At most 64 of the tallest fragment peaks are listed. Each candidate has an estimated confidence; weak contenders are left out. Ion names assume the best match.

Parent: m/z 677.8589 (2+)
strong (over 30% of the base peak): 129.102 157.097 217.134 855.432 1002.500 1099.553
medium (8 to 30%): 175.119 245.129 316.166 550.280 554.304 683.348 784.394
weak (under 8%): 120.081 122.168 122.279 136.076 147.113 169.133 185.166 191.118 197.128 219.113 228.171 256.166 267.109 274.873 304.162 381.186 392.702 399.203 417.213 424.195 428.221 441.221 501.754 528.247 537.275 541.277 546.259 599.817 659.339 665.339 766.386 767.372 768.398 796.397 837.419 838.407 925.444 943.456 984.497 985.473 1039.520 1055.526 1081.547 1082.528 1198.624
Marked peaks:
175.119 → y1+ +R
304.162 → y2+ +E
441.221 → y3+ +H
554.304 → y4+ +L
683.348 → y5+ +E
784.394 → y6+ +T
392.702 → y6++
855.432 → y7+ +A
428.221 → y7++
1002.500 → y8+ +F
501.754 → y8++
1099.553 → y9+ +P
550.280 → y9++
1198.624 → y10+ +V
599.817 → y10++
157.097 → b1+ +[Carbamyl]-L
256.166 → b2+ +V
424.195 → y3-NH3+
537.275 → y4-NH3+
665.339 → y5-H2O+
766.386 → y6-H2O+
767.372 → y6-NH3+
837.419 → y7-H2O+
838.407 → y7-NH3+
984.497 → y8-H2O+
985.473 → y8-NH3+
1081.547 → y9-H2O+
1082.528 → y9-NH3+
541.277 → y9-H2O++
129.102 → a1+
228.171 → a2+
169.133 → internal-VP-CO
191.118 → internal-FA-CO
197.128 → internal-VP
217.134 → internal-PF-CO
219.113 → internal-FA
245.129 → internal-PF
267.109 → internal-HE
316.166 → internal-PFA
417.213 → internal-PFAT
546.259 → internal-PFATE
659.339 → internal-PFATEL
120.081 → imm(F)
Peptide: [Carbamyl]-LVPFATELHER 90%
Modifications: carbamylation on the N-terminus; Molecular formula: C61H95N17O18; Explained intensity: 94%; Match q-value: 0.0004; Species: Homo sapiens; Observed mass: 1353.703 Da

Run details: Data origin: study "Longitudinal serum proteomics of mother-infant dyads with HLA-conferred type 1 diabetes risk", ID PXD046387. Source organism: Homo sapiens. Sample conditions: material: serum; clinical group: HLA-conferred type 1 diabetes risk. Proteins were subjected to digestion with trypsin. The instrument in this experiment was Q Exactive HF; ions were fragmented by HCD.